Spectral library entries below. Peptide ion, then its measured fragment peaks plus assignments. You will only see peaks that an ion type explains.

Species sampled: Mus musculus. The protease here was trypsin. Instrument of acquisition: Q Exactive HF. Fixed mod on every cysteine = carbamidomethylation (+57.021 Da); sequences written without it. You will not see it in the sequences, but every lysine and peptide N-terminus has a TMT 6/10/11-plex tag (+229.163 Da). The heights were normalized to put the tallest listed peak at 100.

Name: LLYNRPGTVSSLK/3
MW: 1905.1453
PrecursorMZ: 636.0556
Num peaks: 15
136.076 5 imm Y
230.170 100 intact tag
256.129 3 int(PGT)
315.259 9 a1
343.255 16 b1
376.276 29 y1
456.339 18 b2
489.359 4 y2
576.391 4 y3
619.402 7 b3
663.424 13 y4
709.404 3 b11++
762.493 3 y5
872.517 6 b5-NH3
1017.615 10 y8
Posterior probability: 0.99

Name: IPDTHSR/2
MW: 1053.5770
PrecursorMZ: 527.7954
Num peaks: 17
158.093 7 y1-NH3
175.119 34 y1
230.170 100 intact tag
262.151 4 y2
315.260 17 a1
326.146 3 int(THS)
343.254 15 b1
382.183 3 y3-NH3
399.210 3 y3
451.194 4 int(PDTH)
482.247 3 y4-H2O
483.231 3 y4-NH3
500.258 24 y4
555.334 14 b3
656.382 5 b4
695.310 3 y6-NH3
712.338 14 y6
Posterior probability: 0.98

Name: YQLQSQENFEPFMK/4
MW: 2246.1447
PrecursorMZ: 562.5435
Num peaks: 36
120.081 71 imm F
136.076 9 imm Y
198.087 8 int(QS-H2O)
216.098 15 int(QS)
217.134 26 int(PF-CO)
226.082 7 int(EN-H2O)
230.170 53 intact tag
234.124 6 int(NF-CO)
240.098 3 int(QE-H2O)
242.150 3 int(QL)
244.093 7 int(EN)
245.128 10 int(PF)
258.108 4 int(QE)
262.118 4 int(NF)
277.118 5 int(FE)
327.130 3 int(SQE-H2O)
345.140 4 int(SQE)
365.238 10 a1
376.222 4 y4++
376.276 63 y1
391.161 4 int(ENF)
393.233 35 b1
493.297 13 a2
507.316 64 y2
521.292 100 b2
606.381 12 a3
617.350 4 b3-NH3
634.376 40 b3
654.385 31 y3
734.440 7 a4
751.437 37 y4
762.435 28 b4
831.457 4 b5-H2O
849.467 8 b5
977.525 5 b6
1106.568 3 b7
Posterior probability: 0.99

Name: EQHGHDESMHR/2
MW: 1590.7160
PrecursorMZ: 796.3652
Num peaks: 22
175.119 100 y1
195.088 12 int(HG)
230.170 72 intact tag
295.151 16 y2-NH3
312.177 13 y2
331.218 41 a1
359.213 82 b1
439.157 14 int(GHDE)
459.276 20 a2
487.271 62 b2
530.250 63 y4
531.744 14 b7++
566.254 13 b8-H2O++
566.755 17 b8-H2O++ M+1
596.334 38 a3
624.330 17 b3
659.293 71 y5
681.353 51 b4
774.320 16 y6
933.437 44 b6
968.400 43 y8
1131.499 18 b8-H2O
Posterior probability: 0.99